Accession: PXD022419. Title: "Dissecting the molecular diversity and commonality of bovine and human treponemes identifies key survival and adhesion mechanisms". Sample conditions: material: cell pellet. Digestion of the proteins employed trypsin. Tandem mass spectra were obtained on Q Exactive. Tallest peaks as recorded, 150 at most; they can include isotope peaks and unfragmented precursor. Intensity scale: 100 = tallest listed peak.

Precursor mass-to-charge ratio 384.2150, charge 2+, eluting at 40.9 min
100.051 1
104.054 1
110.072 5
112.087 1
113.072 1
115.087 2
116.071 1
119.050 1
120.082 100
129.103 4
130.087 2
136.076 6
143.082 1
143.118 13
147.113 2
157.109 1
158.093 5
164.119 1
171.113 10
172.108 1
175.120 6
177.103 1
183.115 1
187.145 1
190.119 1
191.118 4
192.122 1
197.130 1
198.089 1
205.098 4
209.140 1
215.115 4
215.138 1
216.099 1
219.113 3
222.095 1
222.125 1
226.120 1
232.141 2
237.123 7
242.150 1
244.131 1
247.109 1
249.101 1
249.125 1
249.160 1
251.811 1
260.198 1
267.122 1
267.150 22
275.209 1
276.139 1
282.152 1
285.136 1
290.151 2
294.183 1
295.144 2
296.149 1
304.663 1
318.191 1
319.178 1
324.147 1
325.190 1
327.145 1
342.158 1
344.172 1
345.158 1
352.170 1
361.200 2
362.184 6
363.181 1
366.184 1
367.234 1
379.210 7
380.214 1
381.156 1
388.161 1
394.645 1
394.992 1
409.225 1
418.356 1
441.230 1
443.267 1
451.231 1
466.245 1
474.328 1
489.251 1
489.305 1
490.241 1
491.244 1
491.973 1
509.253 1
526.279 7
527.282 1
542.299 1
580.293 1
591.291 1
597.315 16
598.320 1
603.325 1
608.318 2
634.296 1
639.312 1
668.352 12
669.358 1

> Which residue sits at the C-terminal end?
It is arginine (R).

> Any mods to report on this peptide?
No modifications to list.

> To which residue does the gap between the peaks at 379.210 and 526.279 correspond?
The distance between the peaks is 147.069, which fits the residue mass of phenylalanine (F), 147.068.

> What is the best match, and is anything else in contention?
VAAFFGR
Estimated confidence: confident, 99%
Next best: none in contention

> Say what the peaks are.
112.087 R-NH3 immonium, 115.087 internal-AA-CO, 120.082 F immonium, 143.082 internal-AA, 143.118 a2, 157.109 y1-H2O, 158.093 y1-NH3, 171.113 b2, 175.120 y1, 177.103 internal-FG-CO, 191.118 internal-AF-CO, 192.122 internal-AF-CO isotope, 205.098 internal-FG, 215.115 y2-NH3, 219.113 internal-AF, 232.141 y2, 242.150 b3, 267.150 internal-FF-CO, 290.151 internal-AAF, 295.144 internal-FF, 296.149 internal-FF isotope, 352.170 internal-FFG, 361.200 y3-H2O, 362.184 y3-NH3, 366.184 internal-AFF, 379.210 y3, 380.214 y3 isotope, 509.253 y4-NH3, 526.279 y4, 527.282 y4 isotope, 580.293 y5-NH3, 597.315 y5, 598.320 y5 isotope, 668.352 y6, 669.358 y6 isotope

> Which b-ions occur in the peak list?
b2 and b3.